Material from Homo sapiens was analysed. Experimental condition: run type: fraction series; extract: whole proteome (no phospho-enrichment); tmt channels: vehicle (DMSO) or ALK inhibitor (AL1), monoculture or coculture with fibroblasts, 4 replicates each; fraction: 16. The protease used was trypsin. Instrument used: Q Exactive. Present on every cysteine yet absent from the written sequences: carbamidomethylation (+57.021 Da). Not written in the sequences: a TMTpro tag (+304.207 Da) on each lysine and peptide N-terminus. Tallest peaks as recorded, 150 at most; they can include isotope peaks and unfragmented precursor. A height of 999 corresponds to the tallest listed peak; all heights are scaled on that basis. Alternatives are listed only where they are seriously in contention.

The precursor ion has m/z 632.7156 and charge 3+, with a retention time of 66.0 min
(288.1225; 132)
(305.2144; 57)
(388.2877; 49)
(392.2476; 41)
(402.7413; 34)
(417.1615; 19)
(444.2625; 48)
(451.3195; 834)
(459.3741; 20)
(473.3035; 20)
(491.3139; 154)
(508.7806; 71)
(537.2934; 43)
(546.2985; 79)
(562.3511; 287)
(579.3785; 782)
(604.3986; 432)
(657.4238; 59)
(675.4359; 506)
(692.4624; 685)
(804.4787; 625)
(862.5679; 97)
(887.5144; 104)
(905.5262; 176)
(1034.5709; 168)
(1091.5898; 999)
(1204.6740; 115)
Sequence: SVLAETEGILQK 0.99
Formula: C72[13C]14H148N16[15N]4O26
Theoretical neutral mass: 1895.1225 Da
Explained intensity: 93%
Bond coverage: 11 of 11
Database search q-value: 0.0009
Protein: Kinectin (KTN1, Q86UP2)
Residues the ladder does not order: none
Peak assignments: whole tag at 305.2144, b1 at 392.2476, internal ETEG at 417.1615, y1 at 451.3195, b2-H2O at 473.3035, b2 at 491.3139, y2-NH3 at 562.3511, y2 at 579.3785, b3 at 604.3986, b4-H2O at 657.4238, b4 at 675.4359, y3 at 692.4624, b5 at 804.4787, y5 at 862.5679, b6-H2O at 887.5144, b6 at 905.5262, b7 at 1034.5709, b8 at 1091.5898, b9 at 1204.6740